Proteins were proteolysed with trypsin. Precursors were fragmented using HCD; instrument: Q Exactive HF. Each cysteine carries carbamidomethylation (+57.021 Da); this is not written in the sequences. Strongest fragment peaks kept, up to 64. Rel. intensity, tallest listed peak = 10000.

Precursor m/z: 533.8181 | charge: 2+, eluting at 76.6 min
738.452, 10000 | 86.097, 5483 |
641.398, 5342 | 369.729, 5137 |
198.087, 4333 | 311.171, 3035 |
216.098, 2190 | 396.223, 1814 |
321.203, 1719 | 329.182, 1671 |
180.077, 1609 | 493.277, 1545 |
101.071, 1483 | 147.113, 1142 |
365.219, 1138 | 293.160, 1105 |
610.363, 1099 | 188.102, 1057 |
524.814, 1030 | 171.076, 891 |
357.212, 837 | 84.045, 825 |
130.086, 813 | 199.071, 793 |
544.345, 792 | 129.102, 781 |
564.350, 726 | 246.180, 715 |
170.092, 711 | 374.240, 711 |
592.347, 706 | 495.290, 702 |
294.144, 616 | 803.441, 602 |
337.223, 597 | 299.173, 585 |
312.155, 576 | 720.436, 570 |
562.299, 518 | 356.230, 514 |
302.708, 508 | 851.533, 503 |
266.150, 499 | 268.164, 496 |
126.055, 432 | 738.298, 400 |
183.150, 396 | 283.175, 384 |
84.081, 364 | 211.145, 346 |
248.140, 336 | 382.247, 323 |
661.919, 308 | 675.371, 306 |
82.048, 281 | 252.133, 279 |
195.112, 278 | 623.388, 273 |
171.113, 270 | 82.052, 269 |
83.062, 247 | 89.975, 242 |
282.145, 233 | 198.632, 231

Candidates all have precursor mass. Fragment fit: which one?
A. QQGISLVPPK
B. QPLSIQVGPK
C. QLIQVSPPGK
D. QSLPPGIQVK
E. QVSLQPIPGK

Best fit: D
Matched b and y ions stand at 1 for A, 3 for B, 1 for C, 11 for D and 1 for E.

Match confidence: confident, 99%
Fragment assignments: 84.045 [immonium Q-NH3] | 84.081 [immonium K-NH3] | 86.097 [immonium L/I] | 101.071 [a1] | 129.102 [y1-H2O] | 130.086 [y1-NH3] | 147.113 [y1] | 171.113 [int GI] | 183.150 [int LP-CO] | 188.102 [a2] | 195.112 [int PP] | 198.087 [b2-H2O] | 199.071 [b2-NH3] | 211.145 [int LP] | 216.098 [b2] | 246.180 [y2] | 252.133 [int PPG] | 268.164 [int PGI] | 299.173 [int GIQ] | 311.171 [b3-H2O] | 312.155 [b3-NH3] | 321.203 [y6(2+)] | 329.182 [b3] | 356.230 [y3-H2O] | 357.212 [y3-NH3] | 365.219 [int LPPG] | 369.729 [y7(2+)] | 374.240 [y3] | 396.223 [int PGIQ] | 493.277 [int PPGIQ] | 495.290 [int PGIQV] | 524.814 [prec-H2O(2+)] | 544.345 [y5] | 562.299 [b6-H2O] | 592.347 [int PPGIQV] | 641.398 [y6] | 738.452 [y7] | 803.441 [b8-H2O] | 851.533 [y8]